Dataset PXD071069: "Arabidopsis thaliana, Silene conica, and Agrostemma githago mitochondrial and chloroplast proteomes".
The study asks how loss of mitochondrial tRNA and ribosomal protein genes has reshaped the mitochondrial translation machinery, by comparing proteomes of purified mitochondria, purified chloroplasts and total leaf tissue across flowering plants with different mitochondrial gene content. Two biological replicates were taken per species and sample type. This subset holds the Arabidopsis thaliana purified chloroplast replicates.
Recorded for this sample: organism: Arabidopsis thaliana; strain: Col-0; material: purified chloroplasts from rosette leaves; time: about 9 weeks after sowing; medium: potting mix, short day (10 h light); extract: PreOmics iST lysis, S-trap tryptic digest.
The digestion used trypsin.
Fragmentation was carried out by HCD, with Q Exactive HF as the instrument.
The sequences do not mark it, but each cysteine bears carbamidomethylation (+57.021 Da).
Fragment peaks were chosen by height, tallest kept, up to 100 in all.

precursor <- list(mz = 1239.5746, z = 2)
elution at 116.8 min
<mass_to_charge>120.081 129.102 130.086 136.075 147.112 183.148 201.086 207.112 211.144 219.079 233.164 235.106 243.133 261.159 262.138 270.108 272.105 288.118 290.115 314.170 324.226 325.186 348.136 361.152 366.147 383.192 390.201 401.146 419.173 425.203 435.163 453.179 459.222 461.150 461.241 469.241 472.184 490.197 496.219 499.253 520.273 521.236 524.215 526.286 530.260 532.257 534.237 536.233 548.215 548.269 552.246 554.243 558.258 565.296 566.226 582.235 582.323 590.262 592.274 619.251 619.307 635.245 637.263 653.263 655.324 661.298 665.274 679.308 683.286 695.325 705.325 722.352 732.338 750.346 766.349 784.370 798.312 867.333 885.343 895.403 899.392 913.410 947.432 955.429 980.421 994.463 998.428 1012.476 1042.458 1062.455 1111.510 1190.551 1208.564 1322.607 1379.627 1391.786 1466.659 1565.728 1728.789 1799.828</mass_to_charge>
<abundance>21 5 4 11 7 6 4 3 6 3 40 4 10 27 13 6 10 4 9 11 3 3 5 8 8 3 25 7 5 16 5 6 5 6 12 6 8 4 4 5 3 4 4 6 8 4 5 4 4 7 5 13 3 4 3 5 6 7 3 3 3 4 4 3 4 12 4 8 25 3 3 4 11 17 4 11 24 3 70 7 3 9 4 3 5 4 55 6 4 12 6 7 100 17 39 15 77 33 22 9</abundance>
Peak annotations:
147.11  y1 +K
262.14  y2 +D
425.20  y3 +Y
554.24  y4 +E
683.29  y5 +E
798.31  y6 +D
885.34  y7 +S
998.43  y8 +L
1111.51  y9 +I
1208.56  y10 +P
1322.61  y11 +N
1379.63  y12 +G
1466.66  y13 +S
1565.73  y14 +V
1728.79  y15 +Y
1799.83  y16 +A
261.16  b2 +FL
390.20  b3 +E
461.24  b4 +A
548.27  b5 +S
679.31  b6 +M
750.35  b7 +A
913.41  b8 +Y
1012.48  b9 +V
129.10  y1-H2O
130.09  y1-NH3
536.23  y4-H2O
665.27  y5-H2O
867.33  y7-H2O
980.42  y8-H2O
1190.55  y10-H2O
530.26  b5-H2O
661.30  b6-H2O
732.34  b7-H2O
895.40  b8-H2O
994.46  b9-H2O
233.16  a2
520.27  a5
722.35  a7
183.15  internal PI-CO
201.09  internal EA
207.11  internal AY-CO
211.14  internal PI
219.08  internal SM
235.11  internal AY
243.13  internal LE
270.11  internal EAS-H2O
272.11  internal ASM-H2O
288.12  internal EAS
290.12  internal ASM
314.17  internal LEA
324.23  internal PIL
325.19  internal NPI
361.15  internal ASMA
366.15  internal MAY
453.18  internal SMAY
461.15  internal SDEE
526.29  internal PILSD
655.32  internal PILSDE
120.08  immonium F
136.08  immonium Y
What it could be:
1. FLEASMAYVSGNPILSDEEYDK (prob. 99%)
Mods: none | Elemental formula: C110H164N24O39S | Calculated mass: 2477.1308 Da | Observed mass: 2477.135 Da | Residues whose order the peaks leave open: F1-L2